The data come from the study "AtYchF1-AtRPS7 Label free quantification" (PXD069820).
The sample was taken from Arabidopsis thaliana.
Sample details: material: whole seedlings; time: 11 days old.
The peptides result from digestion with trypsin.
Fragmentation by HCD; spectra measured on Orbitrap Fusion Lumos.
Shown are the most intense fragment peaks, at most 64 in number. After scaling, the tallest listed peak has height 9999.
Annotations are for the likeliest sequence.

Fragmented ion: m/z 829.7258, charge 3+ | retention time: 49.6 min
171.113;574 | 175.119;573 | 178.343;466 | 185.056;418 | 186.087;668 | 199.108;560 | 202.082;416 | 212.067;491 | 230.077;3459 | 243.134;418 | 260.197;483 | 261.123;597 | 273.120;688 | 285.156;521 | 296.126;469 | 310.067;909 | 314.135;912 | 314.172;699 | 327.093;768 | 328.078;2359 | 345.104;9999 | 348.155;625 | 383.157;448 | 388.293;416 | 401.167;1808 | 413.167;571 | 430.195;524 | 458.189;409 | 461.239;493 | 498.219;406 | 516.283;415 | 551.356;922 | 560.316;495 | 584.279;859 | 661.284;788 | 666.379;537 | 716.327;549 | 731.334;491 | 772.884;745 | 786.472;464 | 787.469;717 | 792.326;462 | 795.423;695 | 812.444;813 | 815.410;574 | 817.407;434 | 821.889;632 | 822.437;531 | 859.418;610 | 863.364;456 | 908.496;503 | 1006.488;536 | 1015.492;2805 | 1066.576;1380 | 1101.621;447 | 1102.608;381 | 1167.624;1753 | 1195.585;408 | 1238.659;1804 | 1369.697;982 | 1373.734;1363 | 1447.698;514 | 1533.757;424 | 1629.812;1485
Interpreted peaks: y2 (260.197), y3 (388.293), y4 (551.356), y5 (666.379), y6 (795.423), y7 (908.496), y9 (1066.576), y10 (1167.624), y11 (1238.659), y12 (1369.697), y14 (1629.812), y14++ (815.410), y18++ (1015.492), b2 (230.077), b3 (345.104), b4 (458.189), y18-H2O++ (1006.488), b2-H2O (212.067), b3-H2O (327.093), b3-NH3 (328.078), a2 (202.082), a4 (430.195), int PT-CO (171.113), int PT (199.108), int LE (243.134), int PY (261.123), int PTD-H2O (296.126), int PTD (314.135), int SPY (348.155), int PTDS (401.167), int PTDSP (498.219), int PTDSPY (661.284)
Interpretation: DNDLPTDSPYMATGTLEDYKLK (very strong, 99%)
Mods: none; Elemental formula: C108H167N25O40S; Bond coverage: 14 of 21